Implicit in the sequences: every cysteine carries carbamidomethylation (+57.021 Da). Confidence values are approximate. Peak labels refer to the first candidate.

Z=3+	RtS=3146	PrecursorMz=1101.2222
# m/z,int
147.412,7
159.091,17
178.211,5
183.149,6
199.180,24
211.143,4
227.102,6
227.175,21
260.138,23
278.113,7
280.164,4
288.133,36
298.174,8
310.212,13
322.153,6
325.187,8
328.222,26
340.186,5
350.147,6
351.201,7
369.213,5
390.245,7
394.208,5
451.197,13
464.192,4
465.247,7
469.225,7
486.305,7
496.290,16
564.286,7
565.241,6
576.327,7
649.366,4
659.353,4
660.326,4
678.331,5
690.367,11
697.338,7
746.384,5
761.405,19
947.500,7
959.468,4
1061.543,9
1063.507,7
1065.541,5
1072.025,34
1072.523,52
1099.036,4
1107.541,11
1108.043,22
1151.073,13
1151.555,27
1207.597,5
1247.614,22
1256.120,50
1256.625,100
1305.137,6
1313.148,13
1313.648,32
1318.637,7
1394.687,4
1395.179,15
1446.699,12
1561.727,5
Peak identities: 390.245 is y3; 576.327 is y4; 690.367 is y5; 761.405 is y6; 947.500 is y8; 1061.543 is y9; 1247.614 is y11; 1318.637 is y12; 1446.699 is y13; 1561.727 is y14; 1072.025 is y19²⁺; 1107.541 is y20²⁺; 1151.073 is y21²⁺; 1207.597 is y22²⁺; 1256.120 is y23²⁺; 1313.148 is y24²⁺; 1394.687 is y25²⁺; 227.175 is b2; 328.222 is b3; 465.247 is y8-H2O²⁺; 1063.507 is y19-NH3²⁺; 1099.036 is y20-NH3²⁺; 310.212 is b3-H2O; 496.290 is b4-H2O; 659.353 is b5-H2O; 199.180 is a2; 183.149 is internal PL-CO; 211.143 is internal PL; 227.102 is internal PE; 260.138 is internal TW-CO; 278.113 is internal YN; 280.164 is internal PLS-H2O; 288.133 is internal TW; 298.174 is internal PLS; 322.153 is internal WY-CO; 325.187 is internal NPL; 340.186 is internal PEL; 350.147 is internal WY; 369.213 is internal PLSA; 451.197 is internal TWY; 464.192 is internal WYN; 469.225 is internal PELE; 564.286 is internal ITWY; 565.241 is internal TWYN; 697.338 is internal PELELD; 159.091 is W immonium; 1072.523 is y19²⁺+i; 1108.043 is y20²⁺+i; 1256.625 is y23²⁺+i; 1313.648 is y24²⁺+i
Potential peptides:
1. LITWYNPLSAPELELDQAGENSVANWRSK [very high, 99%]
PTMs: none
Formula: C148H225N39O47
Monoisotopic mass: 3300.6415 Da
Cleavages seen: 19 of 28

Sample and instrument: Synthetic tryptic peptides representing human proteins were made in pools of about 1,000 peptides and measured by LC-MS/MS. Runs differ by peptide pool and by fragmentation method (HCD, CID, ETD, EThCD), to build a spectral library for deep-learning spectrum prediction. Recorded for this sample: run type: standard; material: synthetic tryptic peptide pool. Fragmentation was carried out by HCD, with Orbitrap Fusion ETD as the instrument. Material: synthetic peptides.